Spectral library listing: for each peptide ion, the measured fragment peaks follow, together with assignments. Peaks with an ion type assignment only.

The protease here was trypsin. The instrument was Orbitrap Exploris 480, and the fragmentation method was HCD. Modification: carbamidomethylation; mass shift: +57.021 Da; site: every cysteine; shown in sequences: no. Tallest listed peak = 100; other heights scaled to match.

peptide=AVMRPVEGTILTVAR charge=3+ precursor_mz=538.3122
143.118   47 (a2), 158.092   4 (y1-NH3), 169.133   7 (int. PV-CO), 171.113   19 (b2), 173.128   5 (int. TV-CO),
175.119   24 (y1), 187.144   10 (int. TI-CO), 197.128   8 (int. PV), 201.123   9 (int. TV), 215.139   12 (int. TI),
229.130   8 (y2-NH3), 246.156   9 (y2), 288.149   5 (int. MR), 345.224   21 (y3), 446.272   87 (y4),
458.254   9 (b4), 462.241   4 (b9-H2O^2), 471.247   6 (b9^2), 541.345   8 (y5-H2O), 559.356   100 (y5),
626.380   5 (a6), 654.374   10 (b6), 656.392   4 (y12^2), 672.440   22 (y6), 712.906   10 (y13-H2O^2),
721.910   37 (y13^2), 783.418   14 (b7), 830.510   8 (y8), 840.438   17 (b8), 913.490   15 (a9),
923.475   30 (b9-H2O), 941.485   37 (b9), 1026.575   15 (a10), 1054.570   15 (b10), 1155.667   5 (y11)
Estimated probability: 0.99

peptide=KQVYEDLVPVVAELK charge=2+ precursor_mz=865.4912
129.102   63 (y1-H2O), 130.086   9 (y1-NH3), 136.076   10 (imm(Y)), 147.113   21 (y1), 169.134   7 (int. VP-CO),
197.129   11 (int. VP), 200.139   10 (int. QV-CO), 201.087   4 (int. AE), 228.135   10 (int. QV), 239.151   22 (b2-H2O),
240.135   24 (b2-NH3), 257.161   14 (b2), 260.197   25 (y2), 296.197   16 (int. VPV), 300.156   5 (int. VAE),
338.219   10 (b3-H2O), 339.202   7 (b3-NH3), 356.229   23 (b3), 367.234   10 (int. PVVA), 371.229   8 (y3-H2O),
389.239   9 (y3), 408.140   6 (int. YED), 457.230   4 (int. EDLV), 460.277   23 (y4), 491.298   4 (a4),
496.277   22 (int. PVVAE), 519.293   10 (b4), 521.224   6 (int. YEDL), 536.788   8 (b9^2), 559.345   18 (y5),
586.323   4 (b10^2), 609.361   11 (int. PVVAEL), 635.855   4 (b11^2), 648.336   9 (b5), 755.465   100 (y7),
763.361   10 (b6), 848.455   5 (a7), 854.534   17 (y8), 856.984   4 (precursor-NH3^2), 876.446   16 (b7),
947.520   5 (a8), 957.504   4 (b8-H2O), 958.494   5 (b8-NH3), 967.618   13 (y9), 975.514   61 (b8),
1082.646   20 (y10), 1171.636   15 (b10), 1211.690   21 (y11), 1270.704   5 (b11), 1374.751   30 (y12),
1470.786   5 (b13), 1473.819   23 (y13)
Estimated probability: 0.99